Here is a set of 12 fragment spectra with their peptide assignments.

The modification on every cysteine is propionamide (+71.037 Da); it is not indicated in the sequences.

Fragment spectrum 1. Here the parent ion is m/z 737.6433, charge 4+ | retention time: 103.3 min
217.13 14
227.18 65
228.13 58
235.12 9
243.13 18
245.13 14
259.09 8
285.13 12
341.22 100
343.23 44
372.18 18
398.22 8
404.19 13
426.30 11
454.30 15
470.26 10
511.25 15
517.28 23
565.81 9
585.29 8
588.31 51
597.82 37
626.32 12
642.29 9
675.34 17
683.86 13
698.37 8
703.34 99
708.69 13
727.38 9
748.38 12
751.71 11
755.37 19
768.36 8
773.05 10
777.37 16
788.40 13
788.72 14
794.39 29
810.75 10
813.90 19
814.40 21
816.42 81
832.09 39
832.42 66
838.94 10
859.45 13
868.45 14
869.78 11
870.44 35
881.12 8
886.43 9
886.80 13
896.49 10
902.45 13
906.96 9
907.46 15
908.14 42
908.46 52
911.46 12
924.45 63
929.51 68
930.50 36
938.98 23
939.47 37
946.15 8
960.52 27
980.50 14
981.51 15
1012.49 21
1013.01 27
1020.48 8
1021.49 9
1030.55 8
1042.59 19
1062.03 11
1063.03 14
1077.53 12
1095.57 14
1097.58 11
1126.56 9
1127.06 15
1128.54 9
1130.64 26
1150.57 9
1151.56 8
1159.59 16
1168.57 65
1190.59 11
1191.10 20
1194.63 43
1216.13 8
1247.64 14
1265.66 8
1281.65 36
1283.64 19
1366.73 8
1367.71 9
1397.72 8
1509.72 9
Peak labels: 343.23 is y3 +PVK | 960.52 is y8 | 1097.58 is y9 +H | 1194.63 is y10 +P | 597.82 is y10++ | 1265.66 is y11 +A | 1366.73 is y12 +T | 683.86 is y12++ | 748.38 is y13++ +E | 813.90 is y14++ +M | 870.44 is y15++ +L | 938.98 is y16++ +H | 626.32 is y16+++ | 1012.49 is y17++ +F | 675.34 is y17+++ | 1062.03 is y18++ +V | 1126.56 is y19++ +E | 1191.10 is y20++ +E | 794.39 is y20+++ | 1247.64 is y21++ +L | 832.09 is y21+++ | 869.78 is y22+++ +L | 227.18 is b2 +LI | 341.22 is b3 +N | 454.30 is b4 +L | 980.50 is y17-CH4SO++ | 868.45 is b15-H2O++ | 426.30 is a4 | 372.18 is int. LEE | 398.22 is int. FHL | 470.26 is int. NLLE | 814.40 is y14++ isotope | 832.42 is y21+++ isotope | 939.47 is y16++ isotope | 1127.06 is y19++ isotope
Rank 1: LINLLEEVFHLMETAPHTM(ox)IQQPVK [0.99]
Modified residues: oxidation on M19
Monoisotopic mass: 2946.5347 Da
Species: Homo sapiens

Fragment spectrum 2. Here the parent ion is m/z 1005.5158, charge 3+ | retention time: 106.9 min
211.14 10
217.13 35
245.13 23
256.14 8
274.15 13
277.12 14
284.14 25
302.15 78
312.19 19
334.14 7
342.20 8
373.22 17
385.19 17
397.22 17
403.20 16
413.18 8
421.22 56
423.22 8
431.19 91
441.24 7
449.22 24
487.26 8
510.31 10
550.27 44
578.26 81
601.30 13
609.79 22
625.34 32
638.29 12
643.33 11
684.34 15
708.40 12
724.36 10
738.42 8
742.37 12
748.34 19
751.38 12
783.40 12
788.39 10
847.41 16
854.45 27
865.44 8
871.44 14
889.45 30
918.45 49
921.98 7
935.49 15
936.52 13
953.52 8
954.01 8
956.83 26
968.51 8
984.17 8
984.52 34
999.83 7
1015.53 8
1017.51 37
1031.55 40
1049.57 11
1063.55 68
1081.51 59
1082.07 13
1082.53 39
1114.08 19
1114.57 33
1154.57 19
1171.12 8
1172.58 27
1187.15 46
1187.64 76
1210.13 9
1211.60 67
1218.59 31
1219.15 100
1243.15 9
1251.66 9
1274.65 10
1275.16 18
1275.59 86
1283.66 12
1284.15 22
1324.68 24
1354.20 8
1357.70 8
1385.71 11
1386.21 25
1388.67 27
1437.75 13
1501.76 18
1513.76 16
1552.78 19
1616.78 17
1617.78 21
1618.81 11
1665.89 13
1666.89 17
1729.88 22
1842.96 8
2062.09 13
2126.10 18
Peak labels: 373.22 is y3 +PTR | 487.26 is y4 +N | 601.30 is y5 +N | 748.34 is y6 +M(ox) | 847.41 is y7 +V | 918.45 is y8 +A | 1081.51 is y9 +Y | 1218.59 is y10 +H | 609.79 is y10++ | 1275.59 is y11 +G | 638.29 is y11++ | 1388.67 is y12 +L | 1501.76 is y13 +L | 751.38 is y13++ | 1616.78 is y14 +D | 1729.88 is y15 +L | 865.44 is y15++ | 1842.96 is y16 +I | 921.98 is y16++ | 2126.10 is y18 +PW | 1063.55 is y18++ | 1114.08 is y19++ +T | 1219.15 is y21++ +PL | 1283.66 is y22++ +E | 1385.71 is y24++ +GF | 245.13 is b2 +FP | 302.15 is b3 +G | 449.22 is b4 +F | 578.26 is b5 +E | 788.39 is b7 +PL | 889.45 is b8 +T | 1172.58 is b10 +PW | 1513.76 is b13 +ILD | 684.34 is y6-CH4SO | 854.45 is y8-CH4SO | 1017.51 is y9-CH4SO | 1211.60 is y11-CH4SO | 1324.68 is y12-CH4SO | 1437.75 is y13-CH4SO | 742.37 is y13-H2O++ | 1552.78 is y14-CH4SO | 2062.09 is y18-CH4SO | 1031.55 is y18-CH4SO++ | 1082.07 is y19-CH4SO++ | 1210.13 is y21-H2O++ | 1251.66 is y22-CH4SO++ | 1274.65 is y22-H2O++ | 1275.16 is y22-NH3++ | 284.14 is b3-H2O | 871.44 is b8-H2O | 1154.57 is b10-H2O | 217.13 is a2 | 274.15 is a3 | 421.22 is a4 | 550.27 is a5 | 999.83 is p-NH3+++ | 211.14 is int. PL | 277.12 is int. FE | 312.19 is int. PLT | 334.14 is int. GFE | 342.20 is int. ILD | 385.19 is int. TPW | 397.22 is int. PWI | 431.19 is int. PGFE | 510.31 is int. PWIL | 625.34 is int. PWILD | 738.42 is int. PWILDL | 1114.57 is y19++ isotope | 1284.15 is y22++ isotope | 1386.21 is y24++ isotope | 1617.78 is y14 isotope
Rank 1: FPGFEPLTPWILDLLGHYAVM(ox)NNPTR [0.99]
Modified residues: oxidation on M21
Monoisotopic mass: 3013.5160 Da
Species: Homo sapiens

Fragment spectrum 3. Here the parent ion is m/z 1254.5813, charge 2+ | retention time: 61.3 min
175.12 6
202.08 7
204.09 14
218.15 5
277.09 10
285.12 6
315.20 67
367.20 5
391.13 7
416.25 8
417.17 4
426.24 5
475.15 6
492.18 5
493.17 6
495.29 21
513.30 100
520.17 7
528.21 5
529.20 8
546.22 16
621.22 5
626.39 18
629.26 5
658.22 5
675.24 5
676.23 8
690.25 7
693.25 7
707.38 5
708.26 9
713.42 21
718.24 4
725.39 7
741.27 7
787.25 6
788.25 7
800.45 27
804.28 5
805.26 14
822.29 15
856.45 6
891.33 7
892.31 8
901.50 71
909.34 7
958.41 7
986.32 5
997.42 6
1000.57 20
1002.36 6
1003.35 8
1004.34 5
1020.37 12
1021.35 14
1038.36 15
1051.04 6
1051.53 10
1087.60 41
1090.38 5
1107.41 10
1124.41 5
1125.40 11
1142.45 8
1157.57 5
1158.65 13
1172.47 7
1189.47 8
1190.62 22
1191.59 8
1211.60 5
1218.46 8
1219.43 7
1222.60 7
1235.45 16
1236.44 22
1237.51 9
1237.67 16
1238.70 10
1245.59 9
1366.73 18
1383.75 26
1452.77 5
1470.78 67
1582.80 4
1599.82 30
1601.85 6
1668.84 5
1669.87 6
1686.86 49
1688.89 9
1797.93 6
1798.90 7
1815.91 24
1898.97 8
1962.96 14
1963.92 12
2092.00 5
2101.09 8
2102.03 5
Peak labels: 218.15 is y2 +AK | 315.20 is y3 +P | 416.25 is y4 +T | 513.30 is y5 +P | 626.39 is y6 +L | 713.42 is y7 +S | 800.45 is y8 +S | 901.50 is y9 +T | 1000.57 is y10 +V | 1087.60 is y11 +S | 1158.65 is y12 +A | 1383.75 is y14 +QP | 1470.78 is y15 +S | 1599.82 is y16 +E | 1686.86 is y17 +S | 1815.91 is y18 +E | 1962.96 is y19 +M(ox) | 2092.00 is y20 +E | 202.08 is b2 +NS | 417.17 is b4 +TN | 546.22 is b5 +E | 693.25 is b6 +M(ox) | 822.29 is b7 +E | 909.34 is b8 +S | 1038.36 is b9 +E | 1125.40 is b10 +S | 495.29 is y5-H2O | 1237.67 is y13-H2O | 1366.73 is y14-NH3 | 1452.77 is y15-H2O | 1582.80 is y16-NH3 | 1668.84 is y17-H2O | 1798.90 is y18-NH3 | 285.12 is b3-H2O | 528.21 is b5-H2O | 529.20 is b5-NH3 | 629.26 is b6-CH4SO | 675.24 is b6-H2O | 676.23 is b6-NH3 | 804.28 is b7-H2O | 805.26 is b7-NH3 | 891.33 is b8-H2O | 892.31 is b8-NH3 | 1020.37 is b9-H2O | 1021.35 is b9-NH3 | 1107.41 is b10-H2O | 1189.47 is b11-CH4SO | 1235.45 is b11-H2O | 1236.44 is b11-NH3 | 1245.59 is p-H2O++ | 277.09 is int. EM(ox) | 367.20 is int. PTPA | 391.13 is int. NEM(ox) | 492.18 is int. TNEM(ox) | 520.17 is int. NEM(ox)E
Rank 1: NSTNEM(ox)ESESQPASVTSSLPTPAK [0.99]
Modified residues: oxidation on M6
Monoisotopic mass: 2507.1333 Da
Species: Homo sapiens

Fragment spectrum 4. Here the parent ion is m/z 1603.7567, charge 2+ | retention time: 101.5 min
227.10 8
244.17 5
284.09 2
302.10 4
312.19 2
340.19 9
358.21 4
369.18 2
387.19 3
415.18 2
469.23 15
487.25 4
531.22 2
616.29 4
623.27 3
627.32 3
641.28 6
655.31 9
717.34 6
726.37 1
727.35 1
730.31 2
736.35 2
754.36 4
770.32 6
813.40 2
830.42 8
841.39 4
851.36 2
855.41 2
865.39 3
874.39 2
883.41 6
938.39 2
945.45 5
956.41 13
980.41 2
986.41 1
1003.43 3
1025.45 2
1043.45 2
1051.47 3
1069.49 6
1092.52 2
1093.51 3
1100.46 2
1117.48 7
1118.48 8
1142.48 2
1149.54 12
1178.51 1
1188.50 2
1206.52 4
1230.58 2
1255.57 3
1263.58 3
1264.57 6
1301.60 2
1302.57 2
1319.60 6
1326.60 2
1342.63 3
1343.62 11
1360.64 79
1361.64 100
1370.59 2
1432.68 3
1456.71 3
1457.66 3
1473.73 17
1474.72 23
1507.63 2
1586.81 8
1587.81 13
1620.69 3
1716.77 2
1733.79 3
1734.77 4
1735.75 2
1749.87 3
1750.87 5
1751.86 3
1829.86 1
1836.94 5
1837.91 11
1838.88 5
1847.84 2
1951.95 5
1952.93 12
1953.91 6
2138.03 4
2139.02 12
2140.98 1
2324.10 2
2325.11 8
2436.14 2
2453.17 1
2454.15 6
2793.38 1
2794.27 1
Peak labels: 244.17 is y2 +PK | 358.21 is y3 +N | 487.25 is y4 +E | 616.29 is y5 +E | 717.34 is y6 +T | 830.42 is y7 +L | 945.45 is y8 +D | 1092.52 is y9 +F | 1149.54 is y10 +G | 1263.58 is y11 +N | 1360.64 is y12 +P | 1473.73 is y13 +I | 1586.81 is y14 +I | 1749.87 is y15 +Y | 1951.95 is y17 +DS | 2138.03 is y18 +W | 2324.10 is y19 +W | 302.10 is b3 +EGD | 415.18 is b4 +I | 641.28 is b6 +PE | 754.36 is b7 +I | 883.41 is b8 +E | 1069.49 is b9 +W | 1255.57 is b10 +W | 1370.59 is b11 +D | 1620.69 is b13 +SY | 1733.79 is b14 +I | 813.40 is y7-NH3 | 1342.63 is y12-H2O | 1343.62 is y12-NH3 | 1456.71 is y13-NH3 | 284.09 is b3-H2O | 623.27 is b6-H2O | 736.35 is b7-H2O | 865.39 is b8-H2O | 1051.47 is b9-H2O | 387.19 is a4 | 855.41 is a8 | 227.10 is int. PE | 340.19 is int. IPE | 469.23 is int. PEIE | 531.22 is int. PNGFD | 655.31 is int. PEIEW | 841.39 is int. PEIEWW | 1361.64 is y12 isotope | 1474.72 is y13 isotope | 1587.81 is y14 isotope | 1750.87 is y15 isotope
Rank 1: EGDIPEIEWWDSYIIPNGFDLTEENPK [0.99]
Modified residues: none
Monoisotopic mass: 3205.4768 Da
Species: Homo sapiens

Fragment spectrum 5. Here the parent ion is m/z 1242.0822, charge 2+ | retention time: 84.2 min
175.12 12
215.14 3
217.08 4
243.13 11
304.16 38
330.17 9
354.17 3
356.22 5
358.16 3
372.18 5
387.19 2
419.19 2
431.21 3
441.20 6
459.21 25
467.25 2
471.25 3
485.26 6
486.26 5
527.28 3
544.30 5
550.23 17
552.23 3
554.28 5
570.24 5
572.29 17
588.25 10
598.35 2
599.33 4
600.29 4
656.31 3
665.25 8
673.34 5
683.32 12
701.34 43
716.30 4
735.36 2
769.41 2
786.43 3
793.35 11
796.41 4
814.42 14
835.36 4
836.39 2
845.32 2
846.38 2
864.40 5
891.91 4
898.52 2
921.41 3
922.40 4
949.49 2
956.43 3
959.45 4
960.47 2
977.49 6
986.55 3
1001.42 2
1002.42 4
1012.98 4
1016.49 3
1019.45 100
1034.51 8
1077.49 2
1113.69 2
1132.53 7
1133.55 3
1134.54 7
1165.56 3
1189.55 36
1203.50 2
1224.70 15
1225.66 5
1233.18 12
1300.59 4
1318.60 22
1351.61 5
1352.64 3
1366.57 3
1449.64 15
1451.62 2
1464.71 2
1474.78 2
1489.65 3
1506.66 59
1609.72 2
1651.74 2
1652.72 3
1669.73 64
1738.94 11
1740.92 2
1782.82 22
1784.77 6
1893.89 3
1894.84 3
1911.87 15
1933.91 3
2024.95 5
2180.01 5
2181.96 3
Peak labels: 175.12 is y1 +R | 304.16 is y2 +E | 419.19 is y3 +D | 550.23 is y4 +M | 793.35 is y6 +KD | 922.40 is y7 +E | 1019.45 is y8 +P | 1132.53 is y9 +I | 1189.55 is y10 +G | 1318.60 is y11 +E | 1449.64 is y12 +M | 1506.66 is y13 +G | 1669.73 is y14 +Y | 835.36 is y14++ | 1782.82 is y15 +I | 891.91 is y15++ | 1911.87 is y16 +E | 956.43 is y16++ | 2024.95 is y17 +L | 1012.98 is y17++ | 1077.49 is y18++ +E | 217.08 is b2 +TD | 330.17 is b3 +I | 459.21 is b4 +E | 572.29 is b5 +L | 701.34 is b6 +E | 814.42 is b7 +I | 977.49 is b8 +Y | 1034.51 is b9 +G | 1165.56 is b10 +M | 1351.61 is b12 +EG | 1464.71 is b13 +I | 1933.91 is b17 | 1002.42 is y8-NH3 | 1300.59 is y11-H2O | 1489.65 is y13-NH3 | 1894.84 is y16-NH3 | 441.20 is b4-H2O | 554.28 is b5-H2O | 683.32 is b6-H2O | 796.41 is b7-H2O | 1016.49 is b9-H2O | 431.21 is a4 | 544.30 is a5 | 673.34 is a6 | 786.43 is a7 | 949.49 is a8 | 215.14 is int. IE-CO | 243.13 is int. IE | 354.17 is int. ELE-H2O | 356.22 is int. IEL | 358.16 is int. DIE | 372.18 is int. ELE | 471.25 is int. DIEL | 485.26 is int. IELE
Rank 1: TDIELEIYGMEGIPEKDMDER [0.90]
Modified residues: none
Monoisotopic mass: 2482.1244 Da
Species: Homo sapiens

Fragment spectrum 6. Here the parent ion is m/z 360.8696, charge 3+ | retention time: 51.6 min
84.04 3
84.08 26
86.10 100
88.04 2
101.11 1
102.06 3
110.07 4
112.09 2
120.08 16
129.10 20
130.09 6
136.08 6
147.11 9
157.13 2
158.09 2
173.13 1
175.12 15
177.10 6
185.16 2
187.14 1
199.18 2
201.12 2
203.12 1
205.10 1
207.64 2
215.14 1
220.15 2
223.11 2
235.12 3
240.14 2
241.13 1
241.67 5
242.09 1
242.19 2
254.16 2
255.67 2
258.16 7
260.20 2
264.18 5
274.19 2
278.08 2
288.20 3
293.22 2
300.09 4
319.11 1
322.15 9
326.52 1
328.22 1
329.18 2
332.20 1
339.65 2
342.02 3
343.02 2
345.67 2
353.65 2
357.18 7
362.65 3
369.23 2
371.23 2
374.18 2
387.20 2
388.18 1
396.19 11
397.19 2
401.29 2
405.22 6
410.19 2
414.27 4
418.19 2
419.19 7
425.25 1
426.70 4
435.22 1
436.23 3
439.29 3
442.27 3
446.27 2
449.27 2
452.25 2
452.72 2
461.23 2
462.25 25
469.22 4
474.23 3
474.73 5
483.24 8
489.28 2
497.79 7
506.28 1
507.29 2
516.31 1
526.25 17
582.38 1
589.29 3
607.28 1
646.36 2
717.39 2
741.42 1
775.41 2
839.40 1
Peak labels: 175.12 is y1 +R | 322.15 is y2 +M(ox) | 469.22 is y3 +F | 235.12 is y3++ | 526.25 is y4 +G | 839.40 is y7 +EAL | 242.19 is b2 +IK | 371.23 is b3 +E | 442.27 is b4 +A | 158.09 is y1-NH3 | 258.16 is y2-CH4SO | 405.22 is y3-CH4SO | 203.12 is y3-CH4SO++ | 462.25 is y4-CH4SO | 775.41 is y7-CH4SO | 425.25 is b4-NH3 | 414.27 is a4 | 329.18 is int. KEA | 84.04 is immonium E-H2O | 84.08 is immonium K-NH3 | 86.10 is immonium L/I | 101.11 is immonium K | 102.06 is immonium E | 112.09 is immonium R-NH3 | 120.08 is immonium F
Rank 1: IKEALGFM(ox)R [0.99]
Modified residues: oxidation on M8
Monoisotopic mass: 1079.5798 Da
Species: Homo sapiens

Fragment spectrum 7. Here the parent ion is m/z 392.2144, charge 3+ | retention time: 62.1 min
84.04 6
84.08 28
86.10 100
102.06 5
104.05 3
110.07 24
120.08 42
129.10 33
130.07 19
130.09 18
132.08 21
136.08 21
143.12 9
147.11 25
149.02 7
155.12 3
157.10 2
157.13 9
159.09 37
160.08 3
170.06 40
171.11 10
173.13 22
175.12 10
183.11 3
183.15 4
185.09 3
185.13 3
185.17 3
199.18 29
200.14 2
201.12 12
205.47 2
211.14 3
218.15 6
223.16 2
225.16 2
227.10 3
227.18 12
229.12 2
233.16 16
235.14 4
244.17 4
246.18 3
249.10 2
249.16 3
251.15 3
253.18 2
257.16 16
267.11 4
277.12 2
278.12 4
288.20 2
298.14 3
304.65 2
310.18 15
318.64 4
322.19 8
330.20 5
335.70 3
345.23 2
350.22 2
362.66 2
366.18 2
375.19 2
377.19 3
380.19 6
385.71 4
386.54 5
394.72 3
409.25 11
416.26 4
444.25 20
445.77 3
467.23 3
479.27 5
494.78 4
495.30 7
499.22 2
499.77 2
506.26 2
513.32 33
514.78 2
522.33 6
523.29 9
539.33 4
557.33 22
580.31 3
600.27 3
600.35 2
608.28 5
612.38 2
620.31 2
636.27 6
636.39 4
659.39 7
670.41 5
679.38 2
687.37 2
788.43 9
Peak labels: 147.11 is y1 +K | 310.18 is y2 +Y | 409.25 is y3 +V | 522.33 is y4 +I | 659.39 is y5 +H | 330.20 is y5++ | 788.43 is y6 +E | 394.72 is y6++ | 494.78 is y8++ +TV | 129.10 is y1-H2O | 130.09 is y1-NH3 | 385.71 is y6-H2O++ | 386.54 is p-NH3+++ | 350.22 is int. HIV | 366.18 is int. VEH | 380.19 is int. EHI | 467.23 is int. TVEH | 84.04 is immonium E-H2O | 84.08 is immonium K-NH3 | 86.10 is immonium L/I | 102.06 is immonium E | 110.07 is immonium H | 136.08 is immonium Y | 159.09 is immonium W
Rank 1: WTVEHIVYK [0.99]
Modified residues: none
Monoisotopic mass: 1173.6182 Da
Species: Homo sapiens

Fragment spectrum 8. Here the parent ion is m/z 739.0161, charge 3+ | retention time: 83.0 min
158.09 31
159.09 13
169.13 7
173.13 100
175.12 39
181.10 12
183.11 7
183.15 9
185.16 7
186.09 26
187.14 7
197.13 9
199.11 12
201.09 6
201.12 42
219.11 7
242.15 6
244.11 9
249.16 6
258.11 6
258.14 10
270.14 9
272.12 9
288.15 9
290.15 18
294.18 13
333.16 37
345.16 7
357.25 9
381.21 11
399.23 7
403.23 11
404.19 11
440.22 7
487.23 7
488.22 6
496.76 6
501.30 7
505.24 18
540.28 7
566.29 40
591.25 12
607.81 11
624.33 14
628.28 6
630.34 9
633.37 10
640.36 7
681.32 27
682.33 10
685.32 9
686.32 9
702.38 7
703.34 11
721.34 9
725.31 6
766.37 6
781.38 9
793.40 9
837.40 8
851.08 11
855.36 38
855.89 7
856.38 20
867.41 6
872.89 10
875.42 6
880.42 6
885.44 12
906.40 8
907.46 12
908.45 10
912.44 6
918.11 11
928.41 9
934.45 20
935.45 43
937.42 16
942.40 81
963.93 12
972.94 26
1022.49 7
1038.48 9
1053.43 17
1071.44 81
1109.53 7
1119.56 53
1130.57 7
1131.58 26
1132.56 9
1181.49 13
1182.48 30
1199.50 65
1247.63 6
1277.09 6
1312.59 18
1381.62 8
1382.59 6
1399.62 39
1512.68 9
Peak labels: 175.12 is y1 +R | 290.15 is y2 +D | 403.23 is y3 +L | 566.29 is y4 +Y | 681.32 is y5 +D | 855.36 is y6 +C | 942.40 is y7 +S | 1071.44 is y8 +E | 1199.50 is y9 +Q | 1312.59 is y10 +L | 1399.62 is y11 +S | 1512.68 is y12 +I | 855.89 is y14++ +PT | 186.09 is b2 +NA | 333.16 is b3 +F | 404.19 is b4 +A | 505.24 is b5 +T | 703.34 is b7 +PT | 1053.43 is y8-H2O | 1181.49 is y9-H2O | 1182.48 is y9-NH3 | 591.25 is y9-H2O++ | 1381.62 is y11-H2O | 1382.59 is y11-NH3 | 487.23 is b5-H2O | 488.22 is b5-NH3 | 685.32 is b7-H2O | 686.32 is b7-NH3 | 885.44 is b9-H2O | 158.09 is a2 | 173.13 is int. IS-CO | 181.10 is int. TP-H2O | 183.11 is int. IS-H2O | 199.11 is int. TP | 201.12 is int. IS | 219.11 is int. AF | 242.15 is int. LQ | 270.14 is int. ATP | 399.23 is int. PTIS
Rank 1: NAFATPTISLQESCDYLDR [0.99]
Modified residues: only the fixed ones
Monoisotopic mass: 2214.0263 Da
Species: Homo sapiens

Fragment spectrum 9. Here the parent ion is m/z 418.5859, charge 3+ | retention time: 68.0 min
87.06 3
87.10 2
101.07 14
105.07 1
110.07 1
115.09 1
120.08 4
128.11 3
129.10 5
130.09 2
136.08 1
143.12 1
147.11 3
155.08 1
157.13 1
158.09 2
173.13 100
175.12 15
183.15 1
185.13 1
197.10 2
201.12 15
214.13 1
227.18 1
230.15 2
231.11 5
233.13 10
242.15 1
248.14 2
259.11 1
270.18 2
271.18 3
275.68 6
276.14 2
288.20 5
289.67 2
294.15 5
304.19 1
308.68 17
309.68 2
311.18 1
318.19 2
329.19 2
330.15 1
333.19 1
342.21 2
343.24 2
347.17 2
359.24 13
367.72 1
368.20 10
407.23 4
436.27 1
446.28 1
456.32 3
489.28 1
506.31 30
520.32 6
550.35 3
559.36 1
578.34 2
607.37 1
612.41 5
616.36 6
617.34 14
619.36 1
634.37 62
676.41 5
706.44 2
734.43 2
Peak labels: 147.11 is y1 +K | 294.15 is y2 +M(ox) | 407.23 is y3 +L | 520.32 is y4 +L | 676.41 is y6 +GV | 214.13 is b2 +GR | 311.18 is b3 +P | 368.20 is b4 +G | 233.13 is b5++ +P | 578.34 is b6 +I | 289.67 is b6++ | 318.19 is b7++ +G | 734.43 is b8 +V | 367.72 is b8++ | 129.10 is y1-H2O | 130.09 is y1-NH3 | 230.15 is y2-CH4SO | 276.14 is y2-H2O | 343.24 is y3-CH4SO | 456.32 is y4-CH4SO | 612.41 is y6-CH4SO | 197.10 is b2-NH3 | 550.35 is a6 | 706.44 is a8
Rank 1: GRPGPIGVLLM(ox)K [0.99]
Modified residues: oxidation on M11
Monoisotopic mass: 1252.7326 Da
Species: Homo sapiens

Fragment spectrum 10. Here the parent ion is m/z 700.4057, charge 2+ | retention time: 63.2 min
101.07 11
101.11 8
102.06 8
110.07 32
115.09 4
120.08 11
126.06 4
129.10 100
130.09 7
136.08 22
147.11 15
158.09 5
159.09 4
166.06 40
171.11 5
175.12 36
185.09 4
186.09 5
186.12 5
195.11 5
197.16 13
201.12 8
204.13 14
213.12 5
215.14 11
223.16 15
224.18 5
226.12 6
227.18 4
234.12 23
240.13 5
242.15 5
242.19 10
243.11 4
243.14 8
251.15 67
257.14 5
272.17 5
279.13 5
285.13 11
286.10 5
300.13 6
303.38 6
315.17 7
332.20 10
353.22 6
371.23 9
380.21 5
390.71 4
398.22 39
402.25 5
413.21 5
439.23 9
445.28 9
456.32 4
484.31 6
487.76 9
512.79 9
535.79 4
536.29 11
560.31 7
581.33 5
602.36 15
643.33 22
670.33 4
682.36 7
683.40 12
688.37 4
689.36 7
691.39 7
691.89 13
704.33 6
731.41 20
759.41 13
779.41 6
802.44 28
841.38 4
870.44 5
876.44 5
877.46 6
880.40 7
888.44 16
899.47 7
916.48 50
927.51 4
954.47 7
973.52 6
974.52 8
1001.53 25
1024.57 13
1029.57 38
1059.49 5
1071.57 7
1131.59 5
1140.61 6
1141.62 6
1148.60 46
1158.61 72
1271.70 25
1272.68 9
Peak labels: 175.12 is y1 +R | 402.25 is y3 +NL | 602.36 is y5 +TV | 731.41 is y6 +E | 802.44 is y7 +A | 916.48 is y8 +N | 1029.57 is y9 +L | 1158.61 is y10 +E | 1271.70 is y11 +I | 242.19 is b2 +KI | 371.23 is b3 +E | 484.31 is b4 +L | 158.09 is y1-NH3 | 1140.61 is y10-H2O | 224.18 is b2-H2O | 353.22 is b3-H2O | 581.33 is b5-NH3 | 101.11 is a1 | 456.32 is a4 | 691.39 is p-H2O++ | 691.89 is p-NH3++ | 315.17 is int. TVN | 102.06 is immonium E | 1141.62 is y10-H2O isotope
Rank 1: KIELNAETVNLR [0.90]
Modified residues: none
Monoisotopic mass: 1398.7831 Da
Species: Homo sapiens

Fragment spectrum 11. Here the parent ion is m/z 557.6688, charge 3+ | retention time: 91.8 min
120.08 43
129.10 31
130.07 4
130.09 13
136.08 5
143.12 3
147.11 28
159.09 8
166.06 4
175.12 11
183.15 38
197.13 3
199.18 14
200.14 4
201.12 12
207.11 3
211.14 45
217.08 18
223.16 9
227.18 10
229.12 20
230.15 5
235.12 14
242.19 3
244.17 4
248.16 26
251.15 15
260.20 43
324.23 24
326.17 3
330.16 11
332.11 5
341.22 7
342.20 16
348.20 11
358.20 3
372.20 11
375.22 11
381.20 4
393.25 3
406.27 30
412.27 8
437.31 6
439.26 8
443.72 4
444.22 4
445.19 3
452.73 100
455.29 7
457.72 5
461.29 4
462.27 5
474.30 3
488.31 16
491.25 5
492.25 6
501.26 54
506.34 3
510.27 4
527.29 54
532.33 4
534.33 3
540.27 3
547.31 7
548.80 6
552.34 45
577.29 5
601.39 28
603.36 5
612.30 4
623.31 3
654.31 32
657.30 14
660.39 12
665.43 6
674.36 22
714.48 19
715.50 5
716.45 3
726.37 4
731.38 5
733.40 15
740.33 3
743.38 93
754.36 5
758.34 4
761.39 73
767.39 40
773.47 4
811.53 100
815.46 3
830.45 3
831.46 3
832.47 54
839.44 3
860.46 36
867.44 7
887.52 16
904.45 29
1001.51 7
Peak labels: 147.11 is y1 +K | 260.20 is y2 +I | 375.22 is y3 +D | 488.31 is y4 +I | 601.39 is y5 +I | 714.48 is y6 +L | 811.53 is y7 +P | 406.27 is y7++ | 412.27 is b4 | 527.29 is b5 +D | 674.36 is b6 +F | 761.39 is b7 +S | 381.20 is b7++ | 860.46 is b8 +V | 129.10 is y1-H2O | 130.09 is y1-NH3 | 242.19 is y2-H2O | 510.27 is b5-NH3 | 743.38 is b7-H2O | 372.20 is b7-H2O++ | 733.40 is a7 | 832.47 is a8 | 324.23 is int. PLI | 342.20 is int. IID | 437.31 is int. PLII | 455.29 is int. LIID | 552.34 is int. PLIID | 665.43 is int. PLIIDI | 120.08 is immonium F
Rank 1: RLAADFSVPLIIDIK [0.99]
Modified residues: none
Monoisotopic mass: 1669.9767 Da
Species: Homo sapiens

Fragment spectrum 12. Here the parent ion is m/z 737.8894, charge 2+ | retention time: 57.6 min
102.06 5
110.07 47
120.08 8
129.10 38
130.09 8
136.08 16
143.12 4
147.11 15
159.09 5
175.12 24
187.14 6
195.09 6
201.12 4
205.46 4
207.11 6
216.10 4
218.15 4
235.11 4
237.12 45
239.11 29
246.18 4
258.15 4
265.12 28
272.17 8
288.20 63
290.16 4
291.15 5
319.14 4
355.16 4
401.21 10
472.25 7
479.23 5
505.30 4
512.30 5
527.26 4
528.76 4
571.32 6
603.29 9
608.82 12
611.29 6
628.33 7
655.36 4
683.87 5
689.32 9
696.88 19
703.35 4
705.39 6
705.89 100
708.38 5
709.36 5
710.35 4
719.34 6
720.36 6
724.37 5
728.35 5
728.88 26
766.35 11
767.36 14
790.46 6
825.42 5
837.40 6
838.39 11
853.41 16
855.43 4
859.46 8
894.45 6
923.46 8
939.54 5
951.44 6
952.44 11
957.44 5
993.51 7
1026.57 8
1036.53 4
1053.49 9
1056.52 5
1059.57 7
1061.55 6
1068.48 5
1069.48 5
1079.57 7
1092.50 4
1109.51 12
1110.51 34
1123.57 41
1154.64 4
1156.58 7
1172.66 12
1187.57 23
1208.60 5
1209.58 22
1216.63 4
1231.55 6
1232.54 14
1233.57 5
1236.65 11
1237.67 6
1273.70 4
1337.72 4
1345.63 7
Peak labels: 147.11 is y1 +K | 246.18 is y2 +V | 505.30 is y5 +TGT | 923.46 is y9 | 1036.53 is y10 +I | 1123.57 is y11 +S | 1236.65 is y12 +L | 239.11 is b2 +HT | 724.37 is b7 | 129.10 is y1-H2O | 130.09 is y1-NH3 | 859.46 is y9-CH4SO | 1059.57 is y11-CH4SO | 1172.66 is y12-CH4SO | 1273.70 is y13-CH4SO | 1053.49 is b10-H2O | 527.26 is b10-H2O++ | 705.89 is p-CH4SO++ | 728.88 is p-H2O++ | 258.15 is int. SIG | 110.07 is immonium H
Rank 1: HTLSIGDM(ox)VTGTVK [0.90]
Modified residues: oxidation on M8
Monoisotopic mass: 1473.7497 Da
Species: Homo sapiens

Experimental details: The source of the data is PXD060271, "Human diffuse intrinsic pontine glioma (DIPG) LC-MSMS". The origin of the sample is Homo sapiens. Digestion of the proteins employed trypsin. MS2 spectra: HCD, acquired on Q Exactive HF.